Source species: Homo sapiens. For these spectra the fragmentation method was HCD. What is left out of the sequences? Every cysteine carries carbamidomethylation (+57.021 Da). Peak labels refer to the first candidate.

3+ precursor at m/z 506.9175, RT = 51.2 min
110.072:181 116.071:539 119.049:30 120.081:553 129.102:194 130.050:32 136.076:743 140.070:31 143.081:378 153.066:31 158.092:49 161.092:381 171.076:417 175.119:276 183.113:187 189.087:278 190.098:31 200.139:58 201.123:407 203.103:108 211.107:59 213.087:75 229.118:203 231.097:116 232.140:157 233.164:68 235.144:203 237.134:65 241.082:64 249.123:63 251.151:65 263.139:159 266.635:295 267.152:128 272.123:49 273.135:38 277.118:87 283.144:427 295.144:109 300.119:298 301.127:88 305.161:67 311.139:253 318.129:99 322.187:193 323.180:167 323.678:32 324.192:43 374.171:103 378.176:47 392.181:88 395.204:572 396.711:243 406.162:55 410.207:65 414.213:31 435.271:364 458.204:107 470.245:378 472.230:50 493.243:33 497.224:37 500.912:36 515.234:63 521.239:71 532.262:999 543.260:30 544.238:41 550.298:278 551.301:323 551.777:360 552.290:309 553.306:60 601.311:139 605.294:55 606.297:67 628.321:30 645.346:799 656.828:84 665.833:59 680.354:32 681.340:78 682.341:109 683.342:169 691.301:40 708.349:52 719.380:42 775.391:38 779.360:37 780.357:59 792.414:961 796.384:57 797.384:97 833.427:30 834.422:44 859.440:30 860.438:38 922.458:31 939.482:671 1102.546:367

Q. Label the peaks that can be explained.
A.
  175.119 y1
  232.140 y2
  395.204 y3
  532.262 y4
  266.635 y4++
  645.346 y5
  323.180 y5++
  792.414 y6
  396.711 y6++
  939.482 y7
  470.245 y7++
  1102.546 y8
  551.777 y8++
  601.311 y9++
  665.833 y10++
  189.087 b2
  318.129 b3
  158.092 y1-NH3
  378.176 y3-NH3
  515.234 y4-NH3
  628.321 y5-NH3
  775.391 y6-NH3
  922.458 y7-NH3
  543.260 y8-NH3++
  656.828 y10-H2O++
  171.076 b2-H2O
  300.119 b3-H2O
  161.092 a2
  500.912 precursor-H2O+++
  201.123 internal EV-CO
  203.103 internal TE-CO
  211.107 internal EV-H2O
  213.087 internal TE-H2O
  229.118 internal EV
  231.097 internal TE
  235.144 internal VY-CO
  251.151 internal LH
  263.139 internal VY
  273.135 internal HY-CO
  283.144 internal YF-CO
  295.144 internal FF
  301.127 internal HY
  311.139 internal YF
  374.171 internal EVY-H2O
  392.181 internal EVY
  410.207 internal VYF
  414.213 internal LHY
  458.204 internal YFF
  110.072 Imm-H
  120.081 Imm-F
  136.076 Imm-Y

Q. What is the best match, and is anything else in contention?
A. {"STEVYFFLHYGR": "99%"}

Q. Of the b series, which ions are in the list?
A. b2 and b3.